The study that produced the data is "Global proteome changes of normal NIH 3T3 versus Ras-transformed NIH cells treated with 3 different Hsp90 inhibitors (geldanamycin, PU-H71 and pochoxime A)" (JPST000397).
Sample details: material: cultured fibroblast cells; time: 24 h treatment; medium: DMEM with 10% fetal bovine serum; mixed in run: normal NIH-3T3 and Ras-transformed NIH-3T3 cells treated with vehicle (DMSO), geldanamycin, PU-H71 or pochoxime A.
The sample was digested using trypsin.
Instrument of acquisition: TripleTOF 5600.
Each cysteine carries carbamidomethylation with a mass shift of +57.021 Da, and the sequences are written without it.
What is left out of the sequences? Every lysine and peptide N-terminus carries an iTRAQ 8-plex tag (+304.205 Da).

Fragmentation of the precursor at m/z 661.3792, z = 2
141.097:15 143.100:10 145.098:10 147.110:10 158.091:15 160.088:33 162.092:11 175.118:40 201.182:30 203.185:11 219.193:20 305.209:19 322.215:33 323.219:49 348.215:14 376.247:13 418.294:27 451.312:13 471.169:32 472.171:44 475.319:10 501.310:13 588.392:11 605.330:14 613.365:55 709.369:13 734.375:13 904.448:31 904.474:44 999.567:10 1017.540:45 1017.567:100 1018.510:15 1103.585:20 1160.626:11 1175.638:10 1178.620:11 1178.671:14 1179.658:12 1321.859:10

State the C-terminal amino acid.
The residue is arginine (R).

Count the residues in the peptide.
It contains 9 residues.

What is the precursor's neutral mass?
1320.744 Da, obtained as 2 × (m/z − 1.00728).

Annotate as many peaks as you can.
y1-NH3+ at 158.091, y1+ at 175.118, b1+ at 418.294, b2+ at 475.319, b3+ at 588.392, y5+ at 605.330, y6+ at 734.375, y8+ at 904.474

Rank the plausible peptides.
LGIESTLER (secure, 99%)

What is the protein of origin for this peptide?
Eukaryotic translation initiation factor 4 gamma 1 (Eif4g1, Q6NZJ6), residues 1281 to 1289.

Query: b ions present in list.
b1, b2 and b3.